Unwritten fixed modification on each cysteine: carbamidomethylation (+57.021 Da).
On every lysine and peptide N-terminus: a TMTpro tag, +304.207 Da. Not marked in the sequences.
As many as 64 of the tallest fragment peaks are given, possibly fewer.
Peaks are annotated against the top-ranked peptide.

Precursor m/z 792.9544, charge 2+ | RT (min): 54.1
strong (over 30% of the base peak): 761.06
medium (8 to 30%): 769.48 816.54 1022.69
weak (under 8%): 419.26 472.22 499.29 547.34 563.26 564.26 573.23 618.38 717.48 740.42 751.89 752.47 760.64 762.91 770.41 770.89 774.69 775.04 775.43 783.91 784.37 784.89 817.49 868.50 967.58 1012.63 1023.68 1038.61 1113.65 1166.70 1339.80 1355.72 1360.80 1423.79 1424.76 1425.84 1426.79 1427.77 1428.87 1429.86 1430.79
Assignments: 618.38 b3, 717.48 b4, 752.47 y7-NH3, 769.48 y7, 770.41 y7 isotope, 783.91 parent-H2O++, 816.54 b5, 817.49 b5 isotope, 868.50 y8, 967.58 y9, 1012.63 b7, 1038.61 y10, 1113.65 b8, 1339.80 b10
Best hit: NQAVVPVTPEAR (0.99)
Mods: only the fixed ones | Molecular formula: C63[13C]7H118N18[15N]2O21 | Monoisotopic mass: 1583.8956 Da | Mass error: -0.9 ppm | Share of listed intensity explained: 23% | Bond coverage: 7 of 11 | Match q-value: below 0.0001 | Order taken from the database: N1-Q2, P6-V7, P9-E10, A11-R12

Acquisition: The sample was taken from Streptomyces formicae. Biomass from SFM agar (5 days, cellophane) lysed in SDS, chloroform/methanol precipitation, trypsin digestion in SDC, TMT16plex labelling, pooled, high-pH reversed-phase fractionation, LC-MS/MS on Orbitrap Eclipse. Sample conditions: material: whole-cell biomass; medium: SFM agar; time: 5 days growth. Protease for the digest: trypsin. The instrument was Orbitrap Eclipse, and the fragmentation method was CID. Fragments were measured at unit resolution, so match them within 0.5 m/z.